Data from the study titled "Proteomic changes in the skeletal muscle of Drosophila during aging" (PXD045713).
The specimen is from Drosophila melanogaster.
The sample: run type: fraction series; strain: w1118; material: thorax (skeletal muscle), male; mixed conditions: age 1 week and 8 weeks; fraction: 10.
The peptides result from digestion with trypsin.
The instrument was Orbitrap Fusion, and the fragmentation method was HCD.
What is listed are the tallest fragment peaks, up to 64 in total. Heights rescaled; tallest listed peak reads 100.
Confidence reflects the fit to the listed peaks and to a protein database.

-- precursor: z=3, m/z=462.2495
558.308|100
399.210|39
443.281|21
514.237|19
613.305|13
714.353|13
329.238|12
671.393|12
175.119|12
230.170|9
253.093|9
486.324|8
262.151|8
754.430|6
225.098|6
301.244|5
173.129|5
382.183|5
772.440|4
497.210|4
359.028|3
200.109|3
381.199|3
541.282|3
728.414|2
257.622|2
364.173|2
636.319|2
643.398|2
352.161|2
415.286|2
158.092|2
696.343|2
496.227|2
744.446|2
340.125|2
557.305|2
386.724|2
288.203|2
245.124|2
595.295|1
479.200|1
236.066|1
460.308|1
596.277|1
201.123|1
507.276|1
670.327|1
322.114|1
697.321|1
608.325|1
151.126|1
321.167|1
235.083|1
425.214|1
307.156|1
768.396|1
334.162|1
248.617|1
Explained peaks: 158.09 (y1-NH3) | 173.13 (int. TV-CO) | 175.12 (y1) | 200.11 (y3^2) | 201.12 (int. TV) | 225.10 (int. HS) | 230.17 (tag ion) | 245.12 (y2-NH3) | 248.62 (y4-H2O^2) | 253.09 (int. DH) | 257.62 (y4^2) | 262.15 (y2) | 301.24 (a1) | 307.16 (y5^2) | 322.11 (int. DHS-H2O) | 329.24 (b1) | 340.13 (int. DHS) | 352.16 (int. VDH) | 381.20 (y3-H2O) | 382.18 (y3-NH3) | 399.21 (y3) | 415.29 (a2) | 443.28 (b2) | 496.23 (y4-H2O) | 497.21 (y4-NH3) | 514.24 (y4) | 541.28 (b3-NH3) | 558.31 (b3) | 595.30 (y5-H2O) | 596.28 (y5-NH3) | 613.31 (y5) | 643.40 (a4) | 671.39 (b4) | 696.34 (y6-H2O) | 697.32 (y6-NH3) | 714.35 (y6) | 744.45 (a5) | 754.43 (b5-H2O) | 772.44 (b5)
Best match: [TMT6plex]-VNDLTVDHSR [99%]
Calculated mass: 1383.7309 Da
Precursor error: -3.1 ppm
Share of listed intensity explained: 90%
Backbone bonds with an ion: 9 of 9
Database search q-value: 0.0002
Protein match: Staphylococcal nuclease domain-containing protein 1 (Tudor-SN, Q9W0S7)
Position in protein: 513-522
Protein's organism: Drosophila melanogaster
Residues whose order the peaks leave open: none